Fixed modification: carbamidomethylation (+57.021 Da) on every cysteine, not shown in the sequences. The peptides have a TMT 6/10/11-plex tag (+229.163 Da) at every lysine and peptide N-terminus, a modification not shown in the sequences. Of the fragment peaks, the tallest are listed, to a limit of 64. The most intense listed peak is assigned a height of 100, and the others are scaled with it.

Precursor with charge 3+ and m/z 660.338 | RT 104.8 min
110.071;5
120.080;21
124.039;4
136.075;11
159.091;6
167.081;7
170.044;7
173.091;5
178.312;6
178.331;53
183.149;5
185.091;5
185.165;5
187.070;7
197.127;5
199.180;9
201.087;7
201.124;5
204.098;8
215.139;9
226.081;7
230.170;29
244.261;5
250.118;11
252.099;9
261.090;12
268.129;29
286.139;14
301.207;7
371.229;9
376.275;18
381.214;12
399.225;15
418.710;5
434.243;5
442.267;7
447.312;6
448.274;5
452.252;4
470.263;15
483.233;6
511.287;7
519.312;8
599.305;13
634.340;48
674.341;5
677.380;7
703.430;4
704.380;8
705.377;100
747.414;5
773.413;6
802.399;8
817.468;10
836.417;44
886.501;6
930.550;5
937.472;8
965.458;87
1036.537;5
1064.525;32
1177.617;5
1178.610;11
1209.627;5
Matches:
* AFADAMEVIPSTLAENA - 0.99
PTMs: only the fixed ones
Bond coverage: 10 of 16
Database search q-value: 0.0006
Specificity: one end was not made by the enzyme
Order not shown by the fragments: P10-E15, N16-A17
Annotated peaks:
204.10: y2
802.40: y8
301.21: b1
448.27: b2
519.31: b3
634.34: b4
705.38: b5
836.42: b6
965.46: b7
1064.53: b8
1177.62: b9
187.07: y2-NH3
677.38: a5
1036.54: a8
167.08: internal PS-H2O
173.09: internal AE-CO
185.09: internal PS
197.13: internal TL-H2O
201.09: internal AE
215.14: internal TL
261.09: internal ME
268.13: internal PST-H2O
286.14: internal PST
399.23: internal IPST
470.26: internal PSTLA
599.31: internal PSTLAE
120.08: F immonium
230.17: tag ion

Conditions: Organism(s): Homo sapiens. Proteins were proteolysed with trypsin. Instrument = Orbitrap Fusion Lumos; fragmentation = HCD.